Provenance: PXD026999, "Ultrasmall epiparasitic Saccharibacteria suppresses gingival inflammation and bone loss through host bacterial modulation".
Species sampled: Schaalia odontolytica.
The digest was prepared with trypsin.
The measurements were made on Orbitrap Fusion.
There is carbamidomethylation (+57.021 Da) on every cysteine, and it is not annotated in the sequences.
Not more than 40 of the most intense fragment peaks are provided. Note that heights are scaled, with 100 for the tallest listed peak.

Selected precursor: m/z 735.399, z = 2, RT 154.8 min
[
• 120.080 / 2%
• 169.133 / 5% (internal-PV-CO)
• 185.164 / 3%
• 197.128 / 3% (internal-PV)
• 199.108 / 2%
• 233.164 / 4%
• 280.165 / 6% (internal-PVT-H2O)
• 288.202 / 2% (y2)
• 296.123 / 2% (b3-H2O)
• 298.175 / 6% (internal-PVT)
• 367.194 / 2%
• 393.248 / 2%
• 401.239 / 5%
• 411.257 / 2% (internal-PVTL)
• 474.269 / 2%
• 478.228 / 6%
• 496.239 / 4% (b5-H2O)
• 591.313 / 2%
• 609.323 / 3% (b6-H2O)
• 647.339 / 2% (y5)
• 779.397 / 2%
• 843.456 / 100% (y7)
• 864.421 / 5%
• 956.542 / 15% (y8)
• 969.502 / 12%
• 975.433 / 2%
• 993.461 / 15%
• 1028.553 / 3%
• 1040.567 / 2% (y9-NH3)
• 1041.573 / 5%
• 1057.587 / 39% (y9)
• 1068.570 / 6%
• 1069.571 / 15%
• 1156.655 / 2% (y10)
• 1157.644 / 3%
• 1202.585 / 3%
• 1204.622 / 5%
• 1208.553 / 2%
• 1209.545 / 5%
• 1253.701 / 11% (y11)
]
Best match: ESPVTLPVTEEIR - near certain, 99%
Monoisotopic mass: 1468.7773 Da
Intensity explained: 64%
Cleavages seen: 7 of 12
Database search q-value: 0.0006
Measured neutral mass: 1468.783 Da
Cleavage: one end was not made by the enzyme
Stretches of unproven order: E1-S2, P7-V8, T9-E11, I12-R13